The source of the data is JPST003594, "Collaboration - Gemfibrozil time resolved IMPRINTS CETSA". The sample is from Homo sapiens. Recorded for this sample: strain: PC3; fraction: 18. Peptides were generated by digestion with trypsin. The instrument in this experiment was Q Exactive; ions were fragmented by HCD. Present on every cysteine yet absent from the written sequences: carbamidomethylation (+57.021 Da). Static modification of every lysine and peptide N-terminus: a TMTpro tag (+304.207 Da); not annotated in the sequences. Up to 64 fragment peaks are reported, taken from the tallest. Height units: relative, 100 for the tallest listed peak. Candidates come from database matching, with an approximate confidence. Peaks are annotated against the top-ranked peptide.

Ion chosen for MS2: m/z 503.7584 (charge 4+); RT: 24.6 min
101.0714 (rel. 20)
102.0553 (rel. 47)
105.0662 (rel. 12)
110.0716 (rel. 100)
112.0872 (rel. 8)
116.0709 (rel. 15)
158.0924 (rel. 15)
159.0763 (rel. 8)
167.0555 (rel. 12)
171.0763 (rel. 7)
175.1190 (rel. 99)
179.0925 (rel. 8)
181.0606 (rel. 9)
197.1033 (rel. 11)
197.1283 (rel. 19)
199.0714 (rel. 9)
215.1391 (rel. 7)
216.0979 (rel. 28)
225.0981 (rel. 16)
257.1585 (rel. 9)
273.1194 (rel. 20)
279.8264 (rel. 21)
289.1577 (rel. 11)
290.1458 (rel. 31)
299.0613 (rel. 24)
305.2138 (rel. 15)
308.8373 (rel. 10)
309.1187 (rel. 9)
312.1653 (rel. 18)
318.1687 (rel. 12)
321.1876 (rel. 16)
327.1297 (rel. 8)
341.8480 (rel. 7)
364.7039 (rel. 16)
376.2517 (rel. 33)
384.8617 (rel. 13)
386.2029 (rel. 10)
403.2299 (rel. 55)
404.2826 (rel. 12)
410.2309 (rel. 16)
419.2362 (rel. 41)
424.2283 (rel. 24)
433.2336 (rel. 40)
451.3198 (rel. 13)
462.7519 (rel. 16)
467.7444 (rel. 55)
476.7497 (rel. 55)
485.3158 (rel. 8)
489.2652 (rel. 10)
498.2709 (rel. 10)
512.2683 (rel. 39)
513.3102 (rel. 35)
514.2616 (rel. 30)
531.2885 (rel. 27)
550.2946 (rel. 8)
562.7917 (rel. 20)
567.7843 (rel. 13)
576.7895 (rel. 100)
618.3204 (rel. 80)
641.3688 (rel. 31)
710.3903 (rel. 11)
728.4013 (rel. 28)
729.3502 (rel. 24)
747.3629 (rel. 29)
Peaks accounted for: y1 (175.1190), y2 (290.1458), y3 (403.2299), y4 (531.2885), y5 (618.3204), y6 (747.3629), b1 (376.2517), b2 (513.3102), b2^2 (257.1585), b3 (641.3688), b3^2 (321.1876), b4 (728.4013), b4^2 (364.7039), b5^2 (433.2336), b5^3 (289.1577), b6^2 (476.7497), b6^3 (318.1687), b7^2 (512.2683), b7^3 (341.8480), b8^2 (576.7895), b8^3 (384.8617), y1-17 (158.0924), y2-17 (273.1194), y3-17 (386.2029), y4-17 (514.2616), y6-18 (729.3502), b4-18 (710.3903), b5-18^2 (424.2283), b6-18^2 (467.7444), b8-18^2 (567.7843), a2 (485.3158), internal SA (159.0763), internal SH-28 (197.1033), internal QS (216.0979), internal SH (225.0981), Q immonium (101.0714), E immonium (102.0553), H immonium (110.0716), R-17 immonium (112.0872), intact tag (305.2138)
Possible peptides:
* AHQSHSAEIESQIDR: very strong, 99%
Modified residues: only the fixed ones | Calculated mass: 2011.0044 Da | Error: +0.1 ppm | Explained intensity: 79% | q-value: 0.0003 | Source protein: Suppressor of IKBKE 1 (SIKE1, Q9BRV8) | Residues: 130-144 | Organism: Homo sapiens | Stretches of unproven order: none